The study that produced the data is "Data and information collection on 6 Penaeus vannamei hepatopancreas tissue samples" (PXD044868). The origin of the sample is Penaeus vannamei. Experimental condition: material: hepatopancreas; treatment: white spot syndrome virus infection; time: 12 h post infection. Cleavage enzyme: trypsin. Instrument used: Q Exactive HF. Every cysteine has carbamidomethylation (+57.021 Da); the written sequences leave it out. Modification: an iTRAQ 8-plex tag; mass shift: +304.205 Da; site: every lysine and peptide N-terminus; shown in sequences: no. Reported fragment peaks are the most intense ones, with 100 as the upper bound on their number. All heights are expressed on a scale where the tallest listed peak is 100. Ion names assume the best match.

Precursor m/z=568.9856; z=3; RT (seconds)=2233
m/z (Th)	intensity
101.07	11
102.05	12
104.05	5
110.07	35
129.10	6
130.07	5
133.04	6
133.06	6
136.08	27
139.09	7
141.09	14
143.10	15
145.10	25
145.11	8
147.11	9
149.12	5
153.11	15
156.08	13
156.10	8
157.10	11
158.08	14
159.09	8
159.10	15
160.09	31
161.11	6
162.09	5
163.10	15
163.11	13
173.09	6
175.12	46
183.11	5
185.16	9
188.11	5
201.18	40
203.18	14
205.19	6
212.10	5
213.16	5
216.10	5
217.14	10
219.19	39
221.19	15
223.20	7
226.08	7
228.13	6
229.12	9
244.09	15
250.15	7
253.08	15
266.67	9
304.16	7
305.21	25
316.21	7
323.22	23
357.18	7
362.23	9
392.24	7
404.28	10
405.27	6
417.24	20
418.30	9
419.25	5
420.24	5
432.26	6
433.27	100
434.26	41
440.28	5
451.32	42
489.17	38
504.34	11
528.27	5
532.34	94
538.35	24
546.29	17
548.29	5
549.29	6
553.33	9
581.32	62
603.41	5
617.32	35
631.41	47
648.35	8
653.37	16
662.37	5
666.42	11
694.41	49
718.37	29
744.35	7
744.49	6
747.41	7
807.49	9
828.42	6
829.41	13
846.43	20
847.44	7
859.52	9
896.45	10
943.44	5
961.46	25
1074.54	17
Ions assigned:
- 175.12: y1
- 304.16: y2
- 417.24: y3
- 546.29: y4
- 617.32: y5
- 718.37: y6
- 846.43: y7
- 961.46: y8
- 1074.54: y9
- 433.27: b1
- 532.34: b2
- 631.41: b3
- 744.49: b4
- 859.52: b5
- 528.27: y4-H2O
- 828.42: y7-H2O
- 829.41: y7-NH3
- 943.44: y8-H2O
- 405.27: a1
- 504.34: a2
- 603.41: a3
- 357.18: internal LDQ
- 101.07: imm Q
- 102.05: imm E
Top hit: QVVLDQTAEIER (99%)
Modifications: only the fixed ones
Chemical formula: C66[13C]7H125N20[15N]O25
Calculated monoisotopic mass: 1703.9361 Da
Mass error: -0.6 ppm
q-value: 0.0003
Protein match: Putative ribosome-binding protein 1-like isoform X11 (C7M84_012482, A0A423UA04)
Taxon: Penaeus vannamei
Neutral mass: 1703.935 Da